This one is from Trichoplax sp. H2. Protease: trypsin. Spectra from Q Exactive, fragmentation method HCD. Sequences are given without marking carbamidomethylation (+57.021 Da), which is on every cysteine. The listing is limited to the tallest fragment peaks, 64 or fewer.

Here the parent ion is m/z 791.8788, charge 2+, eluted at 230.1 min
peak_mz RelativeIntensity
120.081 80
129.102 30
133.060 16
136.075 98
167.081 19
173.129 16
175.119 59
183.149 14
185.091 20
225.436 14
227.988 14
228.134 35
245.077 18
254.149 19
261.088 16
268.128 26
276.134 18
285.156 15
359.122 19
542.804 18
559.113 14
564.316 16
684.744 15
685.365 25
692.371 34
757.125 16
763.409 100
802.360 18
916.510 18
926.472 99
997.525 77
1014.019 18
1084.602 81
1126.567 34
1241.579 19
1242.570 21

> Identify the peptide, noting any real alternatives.
#1 GGLNDEAYAQFLER [very high, 99%]

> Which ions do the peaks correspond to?
120.081 -> imm. F; 136.075 -> imm. Y; 175.119 -> y(1)+; 228.134 -> b(3)+; 245.077 -> DE internal; 276.134 -> QF internal; 285.156 -> GLN internal; 359.122 -> NDE internal; 564.316 -> y(4)+; 692.371 -> y(5)+; 763.409 -> y(6)+; 926.472 -> y(7)+; 1241.579 -> y(10)+

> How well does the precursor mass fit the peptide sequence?
Using the theoretical m/z of 791.8784, one obtains an error of +0.4 ppm.

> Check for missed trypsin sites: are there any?
No missed cleavages.

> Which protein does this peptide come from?
Ketoreductase domain-containing protein (TRIADDRAFT_50287, B3RXK8, Trichoplax adhaerens), residues 183 to 196.

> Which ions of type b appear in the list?
b3.